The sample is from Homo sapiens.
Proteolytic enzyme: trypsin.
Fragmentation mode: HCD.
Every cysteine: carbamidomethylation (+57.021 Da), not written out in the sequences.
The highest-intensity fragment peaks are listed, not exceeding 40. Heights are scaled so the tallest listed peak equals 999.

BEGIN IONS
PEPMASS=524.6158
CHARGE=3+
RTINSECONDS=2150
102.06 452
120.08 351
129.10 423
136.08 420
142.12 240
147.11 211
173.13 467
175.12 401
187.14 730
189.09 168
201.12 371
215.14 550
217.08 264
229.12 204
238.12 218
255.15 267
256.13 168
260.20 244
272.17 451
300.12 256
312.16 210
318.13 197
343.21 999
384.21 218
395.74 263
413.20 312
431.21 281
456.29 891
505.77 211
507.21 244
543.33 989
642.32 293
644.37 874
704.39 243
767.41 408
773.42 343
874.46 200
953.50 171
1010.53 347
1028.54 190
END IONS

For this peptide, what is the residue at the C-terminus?
R = arginine.

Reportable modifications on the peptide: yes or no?
No, none.

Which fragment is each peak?
102.06  immonium E
173.13  internal SI-CO
175.12  y(1)
187.14  a(2)
189.09  internal TS
201.12  internal SI
215.14  b(2)
217.08  internal TD
238.12  internal GPT-H2O
255.15  y(2)-NH3
256.13  internal GPT
272.17  y(2)
300.12  internal TDT-H2O
312.16  b(3)-H2O
318.13  internal TDT
343.21  y(3)
413.20  b(4)-H2O
431.21  b(4)
456.29  y(4)
505.77  y(10)-H2O++
543.33  y(5)
644.37  y(6)
773.42  y(7)
874.46  y(8)
953.50  y(9)-H2O
1010.53  y(10)-H2O
1028.54  y(10)

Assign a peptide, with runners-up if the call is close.
ITDTIGPTETSIAPR
Assignment confidence: firm, 99%

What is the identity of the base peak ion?
You are looking at y(3) at m/z 343.21, which corresponds to the last 3 residues (APR), charge 1+.

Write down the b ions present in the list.
b2 and b4.

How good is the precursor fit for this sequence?
We calculate m/z 524.6140, so the error is +3.4 ppm.